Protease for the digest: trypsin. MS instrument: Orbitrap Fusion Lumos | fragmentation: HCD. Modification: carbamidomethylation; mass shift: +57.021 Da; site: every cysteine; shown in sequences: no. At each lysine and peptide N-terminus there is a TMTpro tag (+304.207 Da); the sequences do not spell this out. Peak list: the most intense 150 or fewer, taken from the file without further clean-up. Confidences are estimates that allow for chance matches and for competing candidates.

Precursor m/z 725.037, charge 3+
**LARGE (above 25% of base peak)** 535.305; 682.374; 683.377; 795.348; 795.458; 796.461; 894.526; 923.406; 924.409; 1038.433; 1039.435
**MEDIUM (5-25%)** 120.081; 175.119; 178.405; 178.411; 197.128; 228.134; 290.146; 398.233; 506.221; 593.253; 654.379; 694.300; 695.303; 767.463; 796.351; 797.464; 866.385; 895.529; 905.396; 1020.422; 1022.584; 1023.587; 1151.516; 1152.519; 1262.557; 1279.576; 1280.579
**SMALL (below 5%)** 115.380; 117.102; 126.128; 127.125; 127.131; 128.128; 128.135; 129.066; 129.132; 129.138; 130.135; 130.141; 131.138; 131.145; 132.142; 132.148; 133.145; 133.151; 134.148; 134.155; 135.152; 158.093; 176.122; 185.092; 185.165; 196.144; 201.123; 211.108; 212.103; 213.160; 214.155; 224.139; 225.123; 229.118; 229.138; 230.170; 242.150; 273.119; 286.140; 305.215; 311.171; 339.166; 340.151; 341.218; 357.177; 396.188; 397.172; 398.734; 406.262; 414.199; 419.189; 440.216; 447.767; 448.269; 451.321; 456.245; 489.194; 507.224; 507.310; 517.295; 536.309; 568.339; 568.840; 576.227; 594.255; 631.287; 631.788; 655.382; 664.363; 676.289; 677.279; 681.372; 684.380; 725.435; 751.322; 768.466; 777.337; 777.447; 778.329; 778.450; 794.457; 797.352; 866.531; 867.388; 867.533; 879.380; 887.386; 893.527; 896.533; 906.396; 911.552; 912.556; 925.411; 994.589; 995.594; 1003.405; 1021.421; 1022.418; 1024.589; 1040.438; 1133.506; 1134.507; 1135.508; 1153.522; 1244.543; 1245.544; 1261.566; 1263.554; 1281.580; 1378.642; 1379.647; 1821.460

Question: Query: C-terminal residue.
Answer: R (arginine).

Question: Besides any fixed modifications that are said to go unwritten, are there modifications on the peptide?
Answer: No modifications to list.

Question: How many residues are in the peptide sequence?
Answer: The peptide is 17 residues long.

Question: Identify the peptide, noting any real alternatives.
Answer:
1. TEFLVQLDGATTSSEDR	0.99

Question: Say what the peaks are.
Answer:
120.081	imm F
126.128	reporter ion
127.125	reporter ion
127.131	reporter ion
128.128	reporter ion
128.135	reporter ion
129.066	int(GA)
129.132	reporter ion
129.138	reporter ion
130.135	reporter ion
130.141	reporter ion
131.138	reporter ion
131.145	reporter ion
132.142	reporter ion
132.148	reporter ion
133.145	reporter ion
133.151	reporter ion
134.148	reporter ion
134.155	reporter ion
135.152	reporter ion
158.093	y1-NH3
175.119	y1
176.122	y1 isotope
185.165	int(LV-CO)
201.123	int(LD-CO)
213.160	int(LV)
214.155	int(QL-CO)
228.134	int(VQ)
229.118	int(LD)
229.138	int(VQ) isotope
242.150	int(QL)
273.119	y2-NH3
286.140	int(LDG)
290.146	y2
305.215	intact tag
341.218	int(LVQ)
357.177	int(QLD)
406.262	b1
414.199	int(QLDG)
419.189	y3
456.245	int(VQLD)
489.194	y4-NH3
506.221	y4
507.224	y4 isotope
507.310	a2
517.295	b2-H2O
535.305	b2
536.309	b2 isotope
576.227	y5-NH3
593.253	y5
594.255	y5 isotope
631.287	y12-H2O++
631.788	y12-H2O++ isotope
654.379	a3
655.382	a3 isotope
664.363	b3-H2O
676.289	y6-H2O
677.279	y6-NH3
682.374	b3
683.377	b3 isotope
684.380	b3 2nd isotope
694.300	y6
695.303	y6 isotope
767.463	a4
768.466	a4 isotope
777.337	y7-H2O
777.447	b4-H2O
778.329	y7-NH3
778.450	b4-H2O isotope
795.348	y7
795.458	b4
796.351	y7 isotope
796.461	b4 isotope
797.352	y7 2nd isotope
797.464	b4 2nd isotope
866.385	y8
866.531	a5
867.388	y8 isotope
867.533	a5 isotope
894.526	b5
895.529	b5 isotope
896.533	b5 2nd isotope
905.396	y9-H2O
906.396	y9-H2O isotope
923.406	y9
924.409	y9 isotope
925.411	y9 2nd isotope
994.589	a6
995.594	a6 isotope
1020.422	y10-H2O
1021.421	y10-H2O isotope
1022.418	y10-H2O 2nd isotope
1022.584	b6
1023.587	b6 isotope
1024.589	b6 2nd isotope
1038.433	y10
1039.435	y10 isotope
1040.438	y10 2nd isotope
1133.506	y11-H2O
1134.507	y11-H2O isotope
1135.508	y11-H2O 2nd isotope
1151.516	y11
1152.519	y11 isotope
1153.522	y11 2nd isotope
1261.566	y12-H2O
1262.557	y12-NH3
1263.554	y12-NH3 isotope
1279.576	y12
1280.579	y12 isotope
1281.580	y12 2nd isotope
1378.642	y13
1379.647	y13 isotope

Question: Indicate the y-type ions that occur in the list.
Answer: y1, y2, y3, y4, y5, y6, y7, y8, y9, y10, y11, y12 and y13.

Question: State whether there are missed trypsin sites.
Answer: None.

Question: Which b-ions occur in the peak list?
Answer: b1, b2, b3, b4, b5 and b6.

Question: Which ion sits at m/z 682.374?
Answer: m/z 682.374 is b3: the first 3 residues (TEF), charge 1+.